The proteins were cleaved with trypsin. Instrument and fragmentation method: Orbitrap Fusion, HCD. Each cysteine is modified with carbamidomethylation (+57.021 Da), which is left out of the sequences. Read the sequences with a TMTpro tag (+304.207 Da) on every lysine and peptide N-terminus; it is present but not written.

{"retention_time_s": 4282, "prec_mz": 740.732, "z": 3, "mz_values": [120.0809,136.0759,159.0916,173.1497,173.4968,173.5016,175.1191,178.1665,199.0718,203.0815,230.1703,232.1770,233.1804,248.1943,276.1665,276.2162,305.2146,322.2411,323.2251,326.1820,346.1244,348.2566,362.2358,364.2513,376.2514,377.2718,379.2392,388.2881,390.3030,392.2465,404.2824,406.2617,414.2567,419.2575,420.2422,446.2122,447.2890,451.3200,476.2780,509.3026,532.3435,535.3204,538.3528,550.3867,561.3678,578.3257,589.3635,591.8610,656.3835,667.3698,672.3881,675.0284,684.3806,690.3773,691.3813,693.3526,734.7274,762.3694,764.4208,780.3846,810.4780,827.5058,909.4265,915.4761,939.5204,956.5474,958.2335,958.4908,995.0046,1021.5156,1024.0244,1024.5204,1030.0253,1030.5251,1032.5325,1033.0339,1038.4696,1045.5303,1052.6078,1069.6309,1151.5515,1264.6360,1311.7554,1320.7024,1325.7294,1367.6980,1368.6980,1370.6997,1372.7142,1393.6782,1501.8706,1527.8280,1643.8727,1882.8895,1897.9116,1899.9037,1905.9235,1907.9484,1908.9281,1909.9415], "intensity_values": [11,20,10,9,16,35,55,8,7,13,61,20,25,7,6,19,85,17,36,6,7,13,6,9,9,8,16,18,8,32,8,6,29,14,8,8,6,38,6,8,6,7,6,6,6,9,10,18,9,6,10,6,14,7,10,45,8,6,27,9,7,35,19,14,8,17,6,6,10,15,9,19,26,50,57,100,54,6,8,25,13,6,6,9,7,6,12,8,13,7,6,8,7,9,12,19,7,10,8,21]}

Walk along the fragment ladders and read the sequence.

The neutral mass is 2219.174 Da for the 3+ precursor at m/z 740.732.

Reading from the C-terminal end, the y series starts at water plus a proton (19.018):
y1 175.1191: +156.1013 = R
y ion 827.5058: +652.3867 = unidentified residues
y ion 956.5474: +129.0416 = E
y ion 1069.6309: +113.0835 = L/I
y ion 1311.7554: +242.1245 = a gap (could be E + L/I, in either order)
y ion 1527.8280: +216.0726 = a gap (could be D + T, or E + S, in either order)
How far from the last y ion to MH+? 692.35 = unidentified residues

b series read N-terminus first; origin at a proton (1.007):
b1 392.2465: +391.2392 = S with the terminal +304.21
b2 578.3257: +186.0792 = W
b3 693.3526: +115.0269 = D
b4 780.3846: +87.0320 = S
b5 909.4265: +129.0419 = E
b6 1038.4696: +129.0431 = E
b7 1151.5515: +113.0819 = L/I
b8 1264.6360: +113.0845 = L/I
b9 1393.6782: +129.0422 = E

From these steps alone: SWDSEELLE{652.3867}R. L stands for leucine or isoleucine, which have the same mass.

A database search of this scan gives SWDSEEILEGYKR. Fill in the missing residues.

652.3867 = GYK(tmtpro) (calculated 652.387)
Peptide mass: 2219.172 Da (calculated).

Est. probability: 0.99
Annotation: immonium Y at 136.08 | immonium W at 159.09 | y1 at 175.12 | tag ion at 305.21 | int SEE at 346.12 | a1 at 364.25 | b1 at 392.25 | y4 2+ at 414.26 | y6 2+ at 535.32 | b2 at 578.33 | y7 2+ at 591.86 | y8 2+ at 656.38 | b3 at 693.35 | prec-H2O 3+ at 734.73 | b4-H2O at 762.37 | y10 2+ at 764.42 | b4 at 780.38 | y4-NH3 at 810.48 | y4 at 827.51 | b5 at 909.43 | y5-NH3 at 939.52 | y5 at 956.55 | b6 at 1038.47 | y6-NH3 at 1052.61 | y6 at 1069.63 | b7 at 1151.55 | b8 at 1264.64 | y8 at 1311.76 | b9 at 1393.68 | y10 at 1527.83